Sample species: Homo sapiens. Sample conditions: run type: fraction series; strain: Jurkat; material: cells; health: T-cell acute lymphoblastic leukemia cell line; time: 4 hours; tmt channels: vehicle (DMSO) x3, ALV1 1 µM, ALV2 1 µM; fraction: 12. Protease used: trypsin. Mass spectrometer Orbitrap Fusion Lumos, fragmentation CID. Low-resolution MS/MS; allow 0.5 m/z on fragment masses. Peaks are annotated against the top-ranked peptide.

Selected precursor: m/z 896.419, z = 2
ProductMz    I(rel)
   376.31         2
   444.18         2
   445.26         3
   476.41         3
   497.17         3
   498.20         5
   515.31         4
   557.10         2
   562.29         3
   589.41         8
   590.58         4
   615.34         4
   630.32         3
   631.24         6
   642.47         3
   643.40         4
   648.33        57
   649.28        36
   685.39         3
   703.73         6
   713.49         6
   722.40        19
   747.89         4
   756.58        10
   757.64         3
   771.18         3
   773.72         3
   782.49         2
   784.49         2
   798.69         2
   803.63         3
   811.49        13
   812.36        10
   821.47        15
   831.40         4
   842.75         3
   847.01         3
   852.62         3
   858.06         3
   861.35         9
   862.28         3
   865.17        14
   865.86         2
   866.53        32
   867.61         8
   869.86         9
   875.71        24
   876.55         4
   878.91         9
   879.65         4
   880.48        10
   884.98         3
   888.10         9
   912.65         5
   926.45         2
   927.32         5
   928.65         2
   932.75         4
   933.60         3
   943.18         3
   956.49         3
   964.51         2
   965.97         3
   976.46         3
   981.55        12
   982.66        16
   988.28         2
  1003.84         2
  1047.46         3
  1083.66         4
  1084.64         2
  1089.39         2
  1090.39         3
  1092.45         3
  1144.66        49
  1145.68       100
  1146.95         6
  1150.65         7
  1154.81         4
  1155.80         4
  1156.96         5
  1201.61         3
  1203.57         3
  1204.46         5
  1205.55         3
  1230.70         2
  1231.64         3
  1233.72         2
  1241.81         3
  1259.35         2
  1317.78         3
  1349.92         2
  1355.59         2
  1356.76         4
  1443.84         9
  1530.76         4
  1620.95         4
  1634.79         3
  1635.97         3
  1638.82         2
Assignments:
b2: 476.41
b3: 589.41
y6-18: 630.32
y6-17: 631.24
y6: 648.33
b4-18: 685.39
y7: 811.49
b5: 866.53
b5 isotope: 867.61
y8: 926.45
b6-17: 964.51
b6: 981.55
y9: 1089.39
b7: 1144.66
y10: 1203.57
b8: 1241.81
Peptide: [+229.1629]-FVINYDYPNSSED
Estimated confidence: high, 99%
Modifications: a TMT 6/10/11-plex tag on the N-terminus
Elemental formula: C78[13C]4H115N16[15N]O28
Monoisotopic mass: 1790.8202 Da
Intensity explained: 28%
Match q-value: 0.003
Measured neutral mass: 1790.823 Da
Termini: one end was not made by the enzyme
Residues the ladder does not order: F1-V2, N9-D13